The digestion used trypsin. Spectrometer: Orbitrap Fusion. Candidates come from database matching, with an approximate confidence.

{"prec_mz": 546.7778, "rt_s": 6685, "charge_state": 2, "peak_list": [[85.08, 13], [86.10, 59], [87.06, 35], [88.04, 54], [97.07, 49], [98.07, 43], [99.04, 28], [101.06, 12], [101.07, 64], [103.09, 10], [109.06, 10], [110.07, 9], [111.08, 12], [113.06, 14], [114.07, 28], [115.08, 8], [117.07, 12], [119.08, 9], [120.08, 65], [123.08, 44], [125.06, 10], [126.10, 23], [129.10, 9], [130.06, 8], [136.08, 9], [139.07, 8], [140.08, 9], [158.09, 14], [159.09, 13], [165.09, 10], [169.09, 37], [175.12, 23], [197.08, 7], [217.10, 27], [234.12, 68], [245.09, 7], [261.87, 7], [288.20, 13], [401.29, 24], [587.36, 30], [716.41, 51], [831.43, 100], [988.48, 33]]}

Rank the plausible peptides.
NFDEWILR
Confidence: confident

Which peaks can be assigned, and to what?
175.12 y_1 +R
288.20 y_2 +L
401.29 y_3 +I
587.36 y_4 +W
716.41 y_5 +E
831.43 y_6 +D
158.09 y_1-17
245.09 b_2-17
87.06 a_1
234.12 a_2
86.10 imm(L/I)
88.04 imm(D)
120.08 imm(F)
159.09 imm(W)

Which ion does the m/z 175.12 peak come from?
Assignment for m/z 175.12: y_1, i.e. the last residue (R), charge 1+.

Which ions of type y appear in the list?
y1, y2, y3, y4, y5 and y6.